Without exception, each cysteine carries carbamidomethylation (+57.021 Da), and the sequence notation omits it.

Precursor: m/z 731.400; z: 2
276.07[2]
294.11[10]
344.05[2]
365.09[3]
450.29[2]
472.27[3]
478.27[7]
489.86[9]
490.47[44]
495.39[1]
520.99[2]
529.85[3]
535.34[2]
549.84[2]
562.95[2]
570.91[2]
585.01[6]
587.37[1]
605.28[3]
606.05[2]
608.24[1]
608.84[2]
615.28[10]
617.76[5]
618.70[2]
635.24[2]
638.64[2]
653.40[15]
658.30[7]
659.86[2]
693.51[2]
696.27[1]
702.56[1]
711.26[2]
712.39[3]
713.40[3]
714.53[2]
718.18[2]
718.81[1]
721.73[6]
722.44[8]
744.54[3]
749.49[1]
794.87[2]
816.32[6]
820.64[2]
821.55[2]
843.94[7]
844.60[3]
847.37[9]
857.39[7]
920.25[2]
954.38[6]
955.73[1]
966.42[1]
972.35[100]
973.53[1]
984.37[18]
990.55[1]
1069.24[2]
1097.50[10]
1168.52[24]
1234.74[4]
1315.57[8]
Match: VGHALHELDPVFK
Confidence: secure, 99%
Formula: C68H104N18O18; Theoretical neutral mass: 1460.7776 Da; Bonds covered: 8 of 12; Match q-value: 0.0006; Precursor neutral mass: 1460.785 Da
Marked peaks:
| m/z | ion |
|---|---|
| 294.11 | y(2) or b(3) |
| 365.09 | b(4) |
| 450.29 | a(5) |
| 472.27 | y(4)-H2O |
| 478.27 | b(5) |
| 490.47 | y(4) |
| 535.34 | b(10)++ |
| 605.28 | y(5) |
| 615.28 | b(6) |
| 653.40 | y(11)++ |
| 658.30 | b(12)++ |
| 722.44 | p-H2O++ |
| 847.37 | y(7) |
| 857.39 | b(8) |
| 954.38 | b(9)-H2O |
| 972.35 | b(9) |
| 973.53 | b(9) isotope |
| 984.37 | y(8) |
| 1097.50 | y(9) |
| 1168.52 | y(10) or b(11) |
| 1315.57 | b(12) |

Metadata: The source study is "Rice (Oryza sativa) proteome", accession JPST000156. The sample comes from Oryza sativa. The proteins were cleaved with trypsin. Acquisition instrument: LTQ Orbitrap. Expect fragment mass errors of up to 0.5 m/z.